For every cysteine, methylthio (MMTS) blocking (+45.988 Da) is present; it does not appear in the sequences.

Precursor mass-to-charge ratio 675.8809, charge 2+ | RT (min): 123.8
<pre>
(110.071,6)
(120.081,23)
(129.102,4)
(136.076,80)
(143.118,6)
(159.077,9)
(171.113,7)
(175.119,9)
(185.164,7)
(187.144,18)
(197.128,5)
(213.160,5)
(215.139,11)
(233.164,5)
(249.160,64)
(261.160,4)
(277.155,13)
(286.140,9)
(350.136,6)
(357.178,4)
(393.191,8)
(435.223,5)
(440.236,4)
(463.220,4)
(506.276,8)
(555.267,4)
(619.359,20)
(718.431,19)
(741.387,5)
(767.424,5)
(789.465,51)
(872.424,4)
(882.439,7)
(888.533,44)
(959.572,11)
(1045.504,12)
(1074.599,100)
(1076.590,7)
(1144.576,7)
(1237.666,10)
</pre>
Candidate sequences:
- LYDAVAVLLSMR - 99%
PTMs: none | Bond coverage: 10 of 11 | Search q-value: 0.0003 | Source protein: Lanosterol synthase (Lss, P48450) | Neutral mass: 1349.747 Da
Ions assigned: {"immonium Y": 136.08, "AV-CO internal": 143.12, "AV internal": 171.11, "y1": 175.12, "VL-CO internal": 185.16, "VL internal": 213.16, "a2": 249.16, "b2": 277.16, "DAV internal": 286.14, "YDA internal": 350.14, "DAVA internal": 357.18, "y3": 393.19, "a4": 435.22, "b4": 463.22, "y4": 506.28, "y5": 619.36, "y6": 718.43, "y7": 789.47, "y8": 888.53, "y9": 959.57, "y10": 1074.60, "y11": 1237.67}

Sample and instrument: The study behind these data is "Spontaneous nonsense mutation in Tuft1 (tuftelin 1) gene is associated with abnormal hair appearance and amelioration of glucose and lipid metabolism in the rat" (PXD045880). Taxon: Rattus norvegicus. Conditions of this sample: strain: BXH6 recombinant inbred; material: liver; genotype: Tuft1 nonsense mutant. Digestion: trypsin. Fragmentation by HCD; spectra measured on Orbitrap Exploris 480.